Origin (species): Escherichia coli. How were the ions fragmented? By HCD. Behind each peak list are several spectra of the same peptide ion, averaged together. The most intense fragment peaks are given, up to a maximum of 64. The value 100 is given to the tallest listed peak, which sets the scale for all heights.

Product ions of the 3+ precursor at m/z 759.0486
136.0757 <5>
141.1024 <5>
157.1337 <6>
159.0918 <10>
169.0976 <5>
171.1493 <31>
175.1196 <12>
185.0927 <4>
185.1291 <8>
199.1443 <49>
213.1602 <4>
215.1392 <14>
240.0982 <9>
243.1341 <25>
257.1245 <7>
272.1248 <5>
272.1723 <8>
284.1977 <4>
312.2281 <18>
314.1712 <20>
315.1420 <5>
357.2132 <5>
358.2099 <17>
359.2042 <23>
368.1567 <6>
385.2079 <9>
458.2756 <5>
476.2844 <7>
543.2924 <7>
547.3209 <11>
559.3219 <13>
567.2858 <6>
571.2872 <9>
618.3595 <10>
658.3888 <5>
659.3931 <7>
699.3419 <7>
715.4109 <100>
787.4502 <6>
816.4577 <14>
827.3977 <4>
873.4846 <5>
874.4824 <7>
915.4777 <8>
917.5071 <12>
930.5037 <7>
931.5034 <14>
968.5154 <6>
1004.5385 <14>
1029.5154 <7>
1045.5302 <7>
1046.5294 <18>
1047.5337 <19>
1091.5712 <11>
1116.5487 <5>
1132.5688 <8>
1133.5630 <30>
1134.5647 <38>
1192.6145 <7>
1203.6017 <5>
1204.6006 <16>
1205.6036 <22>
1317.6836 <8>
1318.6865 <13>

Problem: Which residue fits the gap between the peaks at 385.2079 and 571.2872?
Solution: Between the peaks lies a gap of 186.0793, matching tryptophan (W), for which the residue mass is 186.0793.

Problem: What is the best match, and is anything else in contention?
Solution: LEAAWQQQQTSSTTPAATVTR - 99%

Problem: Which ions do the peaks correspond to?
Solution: [(159.0918, "imm. W"), (175.1196, "y1"), (215.1392, "a2"), (243.1341, "b2"), (272.1248, "int(EAA)"), (314.1712, "b3"), (357.2132, "a4"), (358.2099, "y7 2+"), (385.2079, "b4"), (458.2756, "y4-H2O"), (476.2844, "y4"), (543.2924, "a5"), (547.3209, "y5"), (571.2872, "b5"), (618.3595, "y6"), (699.3419, "b6"), (715.4109, "y7"), (816.4577, "y8"), (827.3977, "b7"), (917.5071, "y9"), (1004.5385, "y10"), (1091.5712, "y11"), (1192.6145, "y12")]

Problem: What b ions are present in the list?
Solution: b2, b3, b4, b5, b6 and b7.

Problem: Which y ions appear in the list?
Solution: y1, y4, y5, y6, y7, y8, y9, y10, y11 and y12.

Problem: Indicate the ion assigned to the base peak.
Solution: It is y7 at m/z 715.4109: the last 7 residues (PAATVTR), charge 1+.

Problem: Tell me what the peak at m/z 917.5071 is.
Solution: The annotation at m/z 917.5071 is y9, which stands for the last 9 residues (TTPAATVTR), charge 1+.